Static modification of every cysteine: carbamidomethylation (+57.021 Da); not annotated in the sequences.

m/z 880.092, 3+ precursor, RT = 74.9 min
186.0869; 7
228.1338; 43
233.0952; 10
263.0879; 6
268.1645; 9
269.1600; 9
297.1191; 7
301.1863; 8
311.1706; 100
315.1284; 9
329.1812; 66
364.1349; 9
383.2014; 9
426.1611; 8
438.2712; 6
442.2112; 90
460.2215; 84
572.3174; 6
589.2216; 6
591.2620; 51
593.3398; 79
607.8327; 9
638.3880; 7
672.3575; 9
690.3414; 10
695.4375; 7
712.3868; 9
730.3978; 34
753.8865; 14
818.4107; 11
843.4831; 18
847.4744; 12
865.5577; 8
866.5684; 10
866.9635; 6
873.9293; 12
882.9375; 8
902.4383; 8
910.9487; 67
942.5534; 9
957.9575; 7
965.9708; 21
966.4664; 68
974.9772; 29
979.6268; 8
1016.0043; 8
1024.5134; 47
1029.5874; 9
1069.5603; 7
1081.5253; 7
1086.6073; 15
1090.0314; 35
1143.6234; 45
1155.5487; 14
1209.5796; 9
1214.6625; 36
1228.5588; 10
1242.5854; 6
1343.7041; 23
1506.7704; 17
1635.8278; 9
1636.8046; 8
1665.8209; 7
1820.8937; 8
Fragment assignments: 269.16 [y2], 383.20 [y3], 593.34 [y5], 730.40 [y6], 843.48 [y7], 942.55 [y8], 1029.59 [y9], 1086.61 [y10], 1143.62 [y11], 572.32 [y11^2], 1214.66 [y12], 607.83 [y12^2], 1343.70 [y13], 672.36 [y13^2], 1506.77 [y14], 753.89 [y14^2], 818.41 [y15^2], 1820.89 [y17], 910.95 [y17^2], 974.98 [y18^2], 1024.51 [y19^2], 1090.03 [y20^2], 1155.55 [y21^2], 228.13 [b2], 329.18 [b3], 460.22 [b4], 591.26 [b5], 873.93 [y16-NH3^2], 902.44 [y17-NH3^2], 965.97 [y18-H2O^2], 966.47 [y18-NH3^2], 1016.00 [y19-NH3^2], 1081.53 [y20-NH3^2], 311.17 [b3-H2O], 442.21 [b4-H2O], 301.19 [a3], 186.09 [internal-QG], 233.10 [internal-TM], 263.09 [internal-MM], 297.12 [internal-GQE-H2O], 315.13 [internal-GQE], 364.13 [internal-TMM], 438.27 [internal-PLNL]
Rank 1: (carb)-LATMMVQGQEYEAGGSVIHPLNLH (99%)
Chemical formula: C114H180N32O36S2; Monoisotopic mass: 2637.2679 Da; Intensity explained: 87%; Bond coverage: 19 of 23; Source protein: Prenylcysteine oxidase 1 (PCYOX1, Q9UHG3); Precursor neutral mass: 2637.254 Da; Residues whose order the peaks leave open: L1-A2, G8-Q9, P20-L21, L23-H24

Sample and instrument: Sample origin: Homo sapiens. Conditions of this sample: strain: BT-474; material: cultured breast cancer cells; extract: full proteome, hydrophilic strong anion exchange fractionation; fraction: 17. Fragmentation technique: HCD.